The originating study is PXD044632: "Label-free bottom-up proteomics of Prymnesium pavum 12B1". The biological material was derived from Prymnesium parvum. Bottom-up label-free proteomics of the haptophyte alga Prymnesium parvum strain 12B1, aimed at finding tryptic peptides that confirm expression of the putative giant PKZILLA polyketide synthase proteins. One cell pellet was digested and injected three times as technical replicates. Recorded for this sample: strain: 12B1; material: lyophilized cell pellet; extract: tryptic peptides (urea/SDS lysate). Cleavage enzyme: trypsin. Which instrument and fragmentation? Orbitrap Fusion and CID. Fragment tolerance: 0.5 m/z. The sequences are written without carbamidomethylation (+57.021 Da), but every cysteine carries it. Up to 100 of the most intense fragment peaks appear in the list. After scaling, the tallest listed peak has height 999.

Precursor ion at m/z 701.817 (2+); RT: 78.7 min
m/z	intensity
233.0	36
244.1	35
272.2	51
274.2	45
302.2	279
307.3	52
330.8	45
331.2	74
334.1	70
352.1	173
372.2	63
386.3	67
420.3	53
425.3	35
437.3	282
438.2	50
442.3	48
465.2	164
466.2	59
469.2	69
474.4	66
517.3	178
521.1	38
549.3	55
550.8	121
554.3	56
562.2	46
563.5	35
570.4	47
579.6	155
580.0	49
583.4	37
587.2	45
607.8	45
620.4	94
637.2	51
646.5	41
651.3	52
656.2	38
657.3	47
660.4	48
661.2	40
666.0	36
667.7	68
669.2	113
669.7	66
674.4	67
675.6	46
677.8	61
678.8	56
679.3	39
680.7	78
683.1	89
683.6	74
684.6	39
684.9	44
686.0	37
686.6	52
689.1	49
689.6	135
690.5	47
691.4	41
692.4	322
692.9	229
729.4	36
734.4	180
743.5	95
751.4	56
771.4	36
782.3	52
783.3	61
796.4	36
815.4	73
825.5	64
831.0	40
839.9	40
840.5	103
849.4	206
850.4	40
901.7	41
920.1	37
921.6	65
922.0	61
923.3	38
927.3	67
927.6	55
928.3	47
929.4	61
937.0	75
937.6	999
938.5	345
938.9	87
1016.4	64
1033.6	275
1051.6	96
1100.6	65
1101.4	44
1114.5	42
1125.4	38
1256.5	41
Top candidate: YTSNAIEAQM[Oxidation]MK, 75%; alternatively YTSNAIEAQMM[Oxidation]K, 15%
Positional isomers that this scan does not fully resolve.
Protein match: Trafficking protein particle complex subunit 8 (AB1Y20_001120, A0AB34K6S9)
Fragment annotation (best match): b3-H2O at 334.1, b3 at 352.1, y3 at 425.3, y9-H2O(2+) at 517.3, y11(2+) at 620.4, precursor-H2O(2+) at 692.4, y7-NH3 at 849.4, y8 at 937.6, y8+i at 938.5, y9-H2O at 1033.6, y9 at 1051.6, b11 at 1256.5